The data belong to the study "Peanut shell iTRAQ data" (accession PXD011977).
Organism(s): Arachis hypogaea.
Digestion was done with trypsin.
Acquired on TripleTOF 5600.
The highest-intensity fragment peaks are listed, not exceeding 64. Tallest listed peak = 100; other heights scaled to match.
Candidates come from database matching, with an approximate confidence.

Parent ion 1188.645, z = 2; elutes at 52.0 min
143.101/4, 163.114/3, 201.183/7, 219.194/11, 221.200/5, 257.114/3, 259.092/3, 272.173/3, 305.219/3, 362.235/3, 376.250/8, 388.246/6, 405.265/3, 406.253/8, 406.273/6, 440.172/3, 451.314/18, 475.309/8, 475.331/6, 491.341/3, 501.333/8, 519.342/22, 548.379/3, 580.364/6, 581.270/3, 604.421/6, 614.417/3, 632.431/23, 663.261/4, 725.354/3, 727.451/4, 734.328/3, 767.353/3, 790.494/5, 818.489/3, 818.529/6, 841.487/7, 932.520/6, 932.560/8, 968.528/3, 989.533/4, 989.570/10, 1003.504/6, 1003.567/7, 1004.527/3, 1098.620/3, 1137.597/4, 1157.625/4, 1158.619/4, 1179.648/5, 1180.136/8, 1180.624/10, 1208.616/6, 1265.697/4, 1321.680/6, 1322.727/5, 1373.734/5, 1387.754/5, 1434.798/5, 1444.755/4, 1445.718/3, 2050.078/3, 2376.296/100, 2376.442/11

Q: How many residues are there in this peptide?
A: 15 amino acid residues.

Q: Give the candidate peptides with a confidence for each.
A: [iTRAQ8plex]-TIIWNGPMGVFEFEK[iTRAQ8plex], probability 0.99

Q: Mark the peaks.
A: 2376.30 parent, 632.43 b(3), 519.34 b(2), 451.31 y(1), 989.57 b(6), 1180.62 parent-17^2+ 13C, 932.56 b(5), 406.25 b(1), 501.33 b(2)-18, 1180.14 parent-17^2+, 1003.57 y(5), 580.36 y(2), 604.42 a(3), 1387.75 y(9), 1179.65 parent-18^2+, 1373.73 b(10), 727.45 y(3), 1444.76 y(10), 614.42 b(3)-18, 305.22 tag ion, 491.34 a(2), 818.49 b(4)

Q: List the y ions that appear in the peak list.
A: y1, y2, y3, y5, y9 and y10.

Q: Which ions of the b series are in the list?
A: b1, b2, b3, b4, b5, b6 and b10.